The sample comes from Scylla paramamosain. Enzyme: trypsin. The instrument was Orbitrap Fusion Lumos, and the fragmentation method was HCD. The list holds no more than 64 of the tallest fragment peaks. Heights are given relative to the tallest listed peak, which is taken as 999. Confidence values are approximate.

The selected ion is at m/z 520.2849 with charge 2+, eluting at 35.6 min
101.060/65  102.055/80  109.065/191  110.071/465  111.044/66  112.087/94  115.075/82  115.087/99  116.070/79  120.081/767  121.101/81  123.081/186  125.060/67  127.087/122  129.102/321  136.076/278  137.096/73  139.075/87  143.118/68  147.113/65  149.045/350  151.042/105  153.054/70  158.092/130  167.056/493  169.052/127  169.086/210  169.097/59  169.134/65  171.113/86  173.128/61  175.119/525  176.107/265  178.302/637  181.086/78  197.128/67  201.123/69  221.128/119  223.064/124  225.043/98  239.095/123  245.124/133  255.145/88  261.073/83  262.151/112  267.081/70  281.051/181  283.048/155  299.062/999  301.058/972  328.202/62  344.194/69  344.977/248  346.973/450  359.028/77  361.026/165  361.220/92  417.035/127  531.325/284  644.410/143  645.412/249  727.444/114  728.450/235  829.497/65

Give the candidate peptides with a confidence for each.
FTM(ox)LGIVSR
Assignment confidence: 0.99
Other contenders: none found

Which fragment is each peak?
- 112.09: Imm-R-NH3
- 120.08: Imm-F
- 158.09: y1-NH3
- 175.12: y1
- 221.13: a2
- 245.12: y2-NH3
- 262.15: y2
- 344.19: y3-NH3
- 361.22: y3
- 531.33: y5
- 644.41: y6
- 727.44: y7-CH4SO

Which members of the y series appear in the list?
y1, y2, y3, y5 and y6.

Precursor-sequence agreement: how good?
Computed m/z 520.2839, giving +2.0 ppm error.

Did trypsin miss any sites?
The peptide contains none.

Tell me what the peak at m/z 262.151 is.
What appears at m/z 262.151 is y2, namely the last 2 residues (SR), charge 1+.